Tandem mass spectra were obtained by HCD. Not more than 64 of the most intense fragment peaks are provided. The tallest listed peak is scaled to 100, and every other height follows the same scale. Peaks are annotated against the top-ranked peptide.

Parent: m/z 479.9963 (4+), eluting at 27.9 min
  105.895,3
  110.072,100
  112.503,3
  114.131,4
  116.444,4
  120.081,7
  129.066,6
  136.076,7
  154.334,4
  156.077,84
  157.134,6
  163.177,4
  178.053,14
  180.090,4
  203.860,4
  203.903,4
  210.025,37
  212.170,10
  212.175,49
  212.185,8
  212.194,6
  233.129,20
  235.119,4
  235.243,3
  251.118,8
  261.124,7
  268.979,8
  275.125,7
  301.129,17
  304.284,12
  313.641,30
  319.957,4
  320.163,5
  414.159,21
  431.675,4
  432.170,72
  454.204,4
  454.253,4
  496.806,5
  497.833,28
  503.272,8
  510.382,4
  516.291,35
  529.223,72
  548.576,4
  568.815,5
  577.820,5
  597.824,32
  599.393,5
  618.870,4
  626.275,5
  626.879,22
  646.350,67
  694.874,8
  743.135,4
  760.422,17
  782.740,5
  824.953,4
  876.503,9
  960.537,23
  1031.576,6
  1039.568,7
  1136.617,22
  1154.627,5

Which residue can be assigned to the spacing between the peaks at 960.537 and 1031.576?
Between the peaks lies a gap of 71.039, matching alanine (A), for which the residue mass is 71.037.

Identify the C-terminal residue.
Histidine, i.e. H.

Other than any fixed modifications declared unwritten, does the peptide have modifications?
No, none to report.

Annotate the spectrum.
156.08 [y_1 +H], 136.08 [y_3+++ +LH], 503.27 [y_4 +P], 760.42 [y_6 +TR], 960.54 [y_8 +SL], 1031.58 [y_9 +A], 516.29 [y_9++], 597.82 [y_10++ +Y], 646.35 [y_11++ +P], 694.87 [y_12++ +P], 301.13 [b_2 +HY], 432.17 [b_3 +M], 529.22 [b_4 +P], 626.28 [b_5 +P], 313.64 [b_5++], 275.13 [y_2-H2O], 414.16 [b_3-H2O], 233.13 [internal PY-CO], 261.12 [internal PY], 110.07 [imm(H)]

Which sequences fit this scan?
HYMPPPYASLTRPLHH (0.99)

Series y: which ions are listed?
y1, y3, y4, y6, y8, y9, y10, y11 and y12.

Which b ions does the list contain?
b2, b3, b4 and b5.